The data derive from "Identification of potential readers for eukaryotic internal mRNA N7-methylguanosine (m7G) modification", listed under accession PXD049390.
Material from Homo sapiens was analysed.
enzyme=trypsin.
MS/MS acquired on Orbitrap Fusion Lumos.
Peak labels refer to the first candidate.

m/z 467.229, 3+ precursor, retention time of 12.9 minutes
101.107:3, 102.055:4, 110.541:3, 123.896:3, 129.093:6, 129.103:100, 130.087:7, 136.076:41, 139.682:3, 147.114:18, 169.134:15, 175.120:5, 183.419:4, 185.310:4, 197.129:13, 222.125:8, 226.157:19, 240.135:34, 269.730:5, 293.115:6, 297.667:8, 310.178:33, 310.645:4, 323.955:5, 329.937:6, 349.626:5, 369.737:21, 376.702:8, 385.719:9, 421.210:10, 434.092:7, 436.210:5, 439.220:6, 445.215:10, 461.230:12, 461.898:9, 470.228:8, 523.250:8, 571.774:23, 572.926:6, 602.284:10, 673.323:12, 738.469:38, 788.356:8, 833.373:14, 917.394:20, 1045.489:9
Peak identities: {"Imm-K": 101.11, "a1": 102.06, "y1-H2O": 129.10, "y1-NH3": 130.09, "Imm-Y": 136.08, "y1": 147.11, "int(KP)": 226.16, "b2-H2O": 240.14, "int(YE)": 293.12, "b5-H2O^2": 297.67, "y2": 310.18, "y3-H2O": 421.21, "y3": 439.22, "p-H2O^3": 461.23, "int(PKED)": 470.23, "y8^2": 523.25, "y9^2": 571.77, "y4": 602.28, "y5": 673.32, "y6": 788.36, "y7": 917.39, "y8": 1045.49}
Ranking:
#1 EKPKEDAYEYK (99%)
Modified residues: none
Monoisotopic mass: 1398.6667 Da
Matched intensity: 65%
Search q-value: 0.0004
Organism: Homo sapiens